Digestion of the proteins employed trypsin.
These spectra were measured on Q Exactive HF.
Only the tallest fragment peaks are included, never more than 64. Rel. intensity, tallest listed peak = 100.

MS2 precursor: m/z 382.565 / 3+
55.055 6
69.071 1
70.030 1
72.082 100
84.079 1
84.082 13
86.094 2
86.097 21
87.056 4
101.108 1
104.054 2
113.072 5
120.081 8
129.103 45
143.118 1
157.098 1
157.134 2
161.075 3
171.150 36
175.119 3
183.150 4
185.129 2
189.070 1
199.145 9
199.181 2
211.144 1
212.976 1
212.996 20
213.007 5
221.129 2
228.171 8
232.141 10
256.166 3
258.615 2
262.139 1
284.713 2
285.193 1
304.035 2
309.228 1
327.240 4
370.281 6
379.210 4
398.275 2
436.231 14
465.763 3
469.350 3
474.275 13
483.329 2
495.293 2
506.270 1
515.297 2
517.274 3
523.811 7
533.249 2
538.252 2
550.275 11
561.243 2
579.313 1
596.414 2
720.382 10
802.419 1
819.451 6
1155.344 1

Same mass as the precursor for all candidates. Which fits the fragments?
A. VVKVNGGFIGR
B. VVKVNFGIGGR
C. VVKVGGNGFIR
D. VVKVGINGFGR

The answer is D.

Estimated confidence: 99%
Identified fragments:
immonium V: 72.082
VG-CO internal: 129.103
a2: 171.150
immonium L/I: 86.097
y4: 436.231
y9²⁺: 474.275
immonium K-NH3: 84.082
y5: 550.275
y2: 232.141
y7: 720.382
b2: 199.145
immonium F: 120.081
VK internal: 228.171
y10²⁺: 523.811
y8: 819.451
b3: 327.240
y3: 379.210
immonium N: 87.056
y9-NH3²⁺: 465.763
y1: 175.119
b5: 483.329
y5-NH3: 533.249
y10-NH3²⁺: 515.297
b6: 596.414
KVGI internal: 398.275
immonium K: 101.108
y8-NH3: 802.419
b3-H2O: 309.228
VG internal: 157.098
KVG internal: 285.193